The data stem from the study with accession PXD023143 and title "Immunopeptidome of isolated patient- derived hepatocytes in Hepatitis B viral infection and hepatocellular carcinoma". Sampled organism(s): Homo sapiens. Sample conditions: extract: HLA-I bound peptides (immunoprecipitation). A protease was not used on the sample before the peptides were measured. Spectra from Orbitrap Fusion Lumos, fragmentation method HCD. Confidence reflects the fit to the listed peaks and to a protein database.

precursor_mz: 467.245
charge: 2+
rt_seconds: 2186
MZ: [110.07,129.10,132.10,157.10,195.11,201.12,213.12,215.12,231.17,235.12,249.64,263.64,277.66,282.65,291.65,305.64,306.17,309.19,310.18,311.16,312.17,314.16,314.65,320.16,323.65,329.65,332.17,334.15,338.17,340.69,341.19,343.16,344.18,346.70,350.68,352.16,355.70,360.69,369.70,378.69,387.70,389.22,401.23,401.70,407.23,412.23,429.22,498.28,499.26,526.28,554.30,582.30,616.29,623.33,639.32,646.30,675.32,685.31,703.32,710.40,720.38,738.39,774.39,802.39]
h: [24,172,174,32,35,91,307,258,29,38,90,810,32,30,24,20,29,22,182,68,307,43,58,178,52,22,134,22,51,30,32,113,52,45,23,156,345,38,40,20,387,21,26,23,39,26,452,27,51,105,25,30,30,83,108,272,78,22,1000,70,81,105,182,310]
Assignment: SPRASM[Oxidation]GVL
Posterior probability: 99%
Alternative assignments: -
Elemental formula: C38H68N12O13S
Theoretical neutral mass: 932.4750 Da
Bonds covered: 6 of 8
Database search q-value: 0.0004
Taxon: Homo sapiens
Order taken from the database: S1-R3
What each peak is: 703.32 = b7, 802.39 = b8, 646.30 = b6, 774.39 = a8, 132.10 = y1, 352.16 = b7^2, 343.16 = b7-H2O^2, 639.32 = b7-CH4SO, 738.39 = b8-CH4SO, 675.32 = a7, 314.65 = b6-H2O^2, 323.65 = b6^2, 499.26 = b5, 157.10 = a2, 341.19 = b3, 616.29 = int. PRASM[Oxidation]G, 582.30 = b6-CH4SO, 231.17 = y2, 412.23 = b4, 401.70 = b8^2, 685.31 = b7-H2O